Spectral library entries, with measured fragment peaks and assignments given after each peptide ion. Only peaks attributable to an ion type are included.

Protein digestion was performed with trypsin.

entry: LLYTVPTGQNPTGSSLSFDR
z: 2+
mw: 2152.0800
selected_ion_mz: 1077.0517
mz: [136.076, 227.176, 247.110, 265.118, 343.163, 346.176, 360.192, 364.187, 378.203, 384.188, 390.240, 473.277, 477.271, 491.287, 498.231, 524.247, 562.359, 572.345, 590.357, 637.334, 724.362, 811.401, 850.398, 868.417, 969.467, 1066.516, 1180.560, 1308.622, 1365.643, 1466.684, 1545.732, 1563.742, 1662.811]
relInt: [44, 99, 43, 27, 11, 49, 55, 13, 18, 21, 34, 157, 29, 57, 32, 29, 22, 63, 16, 13, 22, 20, 17, 39, 25, 196, 87, 21, 54, 34, 35, 999, 41]
ion: ["Y immonium", "b(2)", "internal YT-18", "internal YT", "internal PTGS", "internal YTV-18", "internal LYT-18", "internal YTV", "internal LYT", "internal PTGQ", "b(3)", "b(4)-18", "internal LYTV", "b(4)", "internal PTGQN", "y(4)", "a(5)", "b(5)-18", "b(5)", "y(5)", "y(6)", "y(7)", "y(8)-18", "y(8)", "y(9)", "y(10)", "y(11)", "y(12)", "y(13)", "y(14)", "y(15)-18", "y(15)", "y(16)"]
Posterior probability: 0.99

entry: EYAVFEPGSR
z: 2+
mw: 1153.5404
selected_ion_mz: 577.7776
mz: [102.056, 112.088, 120.081, 136.076, 175.121, 265.119, 275.103, 293.112, 346.139, 364.151, 399.199, 416.222, 445.209, 527.265, 545.270, 692.336, 791.406, 862.444]
relInt: [153, 39, 487, 229, 200, 460, 96, 224, 186, 136, 139, 737, 50, 74, 237, 999, 413, 560]
ion: ["a(1)", "R-17 immonium", "F immonium", "Y immonium", "y(1)", "a(2)", "b(2)-18", "b(2)", "b(3)-18", "b(3)", "y(4)-17", "y(4)", "b(4)-18", "y(5)-18", "y(5)", "y(6)", "y(7)", "y(8)"]
Posterior probability: 0.99

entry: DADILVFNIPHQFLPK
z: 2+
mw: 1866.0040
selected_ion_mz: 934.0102
mz: [110.071, 120.081, 130.087, 147.112, 207.124, 227.174, 235.119, 244.164, 247.143, 262.119, 266.124, 284.089, 302.098, 326.245, 342.203, 357.248, 361.187, 363.178, 387.188, 415.183, 500.271, 510.249, 526.278, 528.267, 599.337, 609.316, 623.330, 627.335, 632.377, 769.432, 774.398, 866.490, 888.444, 979.572, 983.507, 1001.527, 1093.613, 1223.668, 1240.684, 1322.722, 1339.751, 1452.839, 1510.777, 1623.851]
relInt: [53, 113, 47, 106, 19, 72, 96, 382, 17, 64, 21, 28, 990, 24, 79, 48, 57, 104, 290, 732, 110, 200, 47, 442, 36, 45, 457, 196, 81, 72, 57, 999, 59, 154, 83, 63, 309, 76, 867, 70, 494, 252, 47, 50]
ion: ["H immonium", "F immonium", "y(1)-17", "y(1)", "internal PH-28", "internal IL", "internal PH", "y(2)", "internal VF", "internal FN", "internal HQ", "b(3)-18", "b(3)", "internal ILV", "internal DIL", "y(3)", "internal VFN", "internal PHQ", "a(4)", "b(4)", "a(5)", "b(5)-18", "internal HQFL", "b(5)", "a(6)", "b(6)-18", "internal PHQFL", "b(6)", "y(5)", "y(6)", "b(7)", "y(7)", "b(8)", "y(8)", "b(9)-18", "b(9)", "y(9)", "y(10)-17", "y(10)", "y(11)-17", "y(11)", "y(12)", "b(13)", "b(14)"]
Posterior probability: 0.99

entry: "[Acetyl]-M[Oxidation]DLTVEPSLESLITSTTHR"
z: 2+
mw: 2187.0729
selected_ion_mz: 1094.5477
mz: [110.071, 190.053, 305.080, 330.166, 354.167, 390.169, 418.164, 501.201, 519.213, 600.272, 702.353, 721.385, 815.438, 1015.552, 1144.589, 1344.716, 1441.765, 1570.798, 1669.872, 1770.915]
relInt: [40, 131, 256, 80, 21, 113, 133, 378, 231, 289, 162, 106, 110, 183, 129, 73, 999, 294, 112, 71]
ion: ["H immonium", "b(1)", "b(2)", "internal DLT", "b(3)-64", "a(3)", "b(3)", "b(4)-18", "b(4)", "b(5)-18", "y(6)", "y(13)^2", "y(7)", "y(9)", "y(10)", "y(12)", "y(13)", "y(14)", "y(15)", "y(16)"]
Posterior probability: 0.99

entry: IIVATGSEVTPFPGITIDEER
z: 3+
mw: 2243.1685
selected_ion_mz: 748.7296
mz: [120.081, 155.082, 175.119, 227.173, 245.126, 268.163, 304.159, 326.240, 375.151, 433.205, 498.325, 548.234, 661.320, 753.417, 762.363, 771.433, 852.484, 870.494, 875.449, 932.470, 953.530, 1011.511, 1029.522, 1176.589, 1273.644, 1374.691]
relInt: [76, 115, 48, 156, 60, 50, 45, 56, 16, 72, 22, 92, 96, 57, 294, 75, 20, 42, 82, 220, 60, 28, 999, 90, 273, 78]
ion: ["F immonium", "internal PG", "y(1)", "b(2)", "internal PF", "internal PGI", "y(2)", "b(3)", "internal TGSE", "y(3)", "b(5)", "y(4)", "y(5)", "b(8)-18", "y(6)", "b(8)", "b(9)-18", "b(9)", "y(7)", "y(8)", "b(10)-18", "y(9)-18", "y(9)", "y(10)", "y(11)", "y(12)"]
Posterior probability: 0.99

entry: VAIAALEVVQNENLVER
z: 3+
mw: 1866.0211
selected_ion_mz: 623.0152
mz: [101.070, 175.119, 228.133, 256.166, 284.197, 304.162, 327.204, 355.234, 385.206, 403.230, 413.242, 426.272, 456.244, 471.222, 501.252, 516.315, 630.358, 668.400, 741.387, 759.400, 767.467, 873.442, 983.492, 984.476, 1001.501, 1083.548, 1100.570, 1182.623, 1199.643, 1311.661, 1328.681]
relInt: [130, 228, 117, 195, 136, 161, 148, 93, 158, 286, 94, 209, 50, 48, 53, 164, 463, 408, 103, 340, 155, 999, 155, 486, 853, 113, 474, 72, 184, 52, 115]
ion: ["Q immonium", "y(1)", "internal VQ", "internal AIA", "b(3)", "y(2)", "internal VVQ", "b(4)", "internal AALE", "y(3)", "internal ALEV", "b(5)", "internal EVVQ", "internal VQNE", "y(8)^2", "y(4)", "y(5)", "b(7)", "y(6)-18", "y(6)", "b(8)", "y(7)", "y(8)-18", "y(8)-17", "y(8)", "y(9)-17", "y(9)", "y(10)-17", "y(10)", "y(11)-17", "y(11)"]
Posterior probability: 0.99